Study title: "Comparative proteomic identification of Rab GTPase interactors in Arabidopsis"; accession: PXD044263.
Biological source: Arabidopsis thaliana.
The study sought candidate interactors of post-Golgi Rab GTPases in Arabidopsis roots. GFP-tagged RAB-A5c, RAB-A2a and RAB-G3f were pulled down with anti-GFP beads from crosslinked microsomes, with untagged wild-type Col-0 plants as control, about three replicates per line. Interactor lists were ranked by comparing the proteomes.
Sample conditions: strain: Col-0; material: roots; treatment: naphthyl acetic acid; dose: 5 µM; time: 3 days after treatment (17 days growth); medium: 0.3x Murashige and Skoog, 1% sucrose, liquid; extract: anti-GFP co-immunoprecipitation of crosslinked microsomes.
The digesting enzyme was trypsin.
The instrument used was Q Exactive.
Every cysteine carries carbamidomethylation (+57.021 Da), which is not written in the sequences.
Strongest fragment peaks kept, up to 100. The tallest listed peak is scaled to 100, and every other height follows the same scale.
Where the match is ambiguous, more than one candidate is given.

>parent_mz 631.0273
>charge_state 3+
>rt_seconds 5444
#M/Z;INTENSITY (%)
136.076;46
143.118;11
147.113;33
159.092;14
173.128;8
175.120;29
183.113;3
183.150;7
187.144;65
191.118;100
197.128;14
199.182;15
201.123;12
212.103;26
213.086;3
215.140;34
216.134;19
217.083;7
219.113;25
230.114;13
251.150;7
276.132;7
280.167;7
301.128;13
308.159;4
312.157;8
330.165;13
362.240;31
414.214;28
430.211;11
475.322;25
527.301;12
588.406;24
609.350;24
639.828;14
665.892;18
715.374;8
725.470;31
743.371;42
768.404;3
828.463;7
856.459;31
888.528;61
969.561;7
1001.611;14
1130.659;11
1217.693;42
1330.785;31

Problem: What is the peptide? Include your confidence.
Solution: AFQTILSEIYHIISKK, confident, 99%

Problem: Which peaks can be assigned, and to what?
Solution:
- a2, 191.118
- int TI-CO, 187.144
- y7, 888.528
- imm(Y), 136.076
- y10, 1217.693
- int TI, 215.140
- y1, 147.113
- y11, 1330.785
- y3, 362.240
- y6, 725.470
- int IYH, 414.214
- int QT-H2O, 212.103
- b2, 219.113
- y4, 475.322
- y5, 588.406
- y10(2+), 609.350
- int SK, 216.134
- y11(2+), 665.892
- y8, 1001.611
- int TI-H2O, 197.128
- int QT, 230.114
- int YH, 301.128
- int LSE, 330.165
- int LS, 201.123
- int IYHI, 527.301
- b4-H2O, 430.211
- y9, 1130.659
- int LS-CO, 173.128
- int LSE-H2O, 312.157
- int SE, 217.083
- int HI, 251.150
- int FQ, 276.132
- y14-NH3(2+), 828.463
- int LS-H2O, 183.113

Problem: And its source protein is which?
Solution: Ras-related protein RABA2b (RABA2B, Q9LNW1), residues 165 to 180.

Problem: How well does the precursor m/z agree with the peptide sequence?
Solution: We calculate m/z 631.0278, so the error is -0.7 ppm.

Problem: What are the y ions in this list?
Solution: y1, y3, y4, y5, y6, y7, y8, y9, y10 and y11.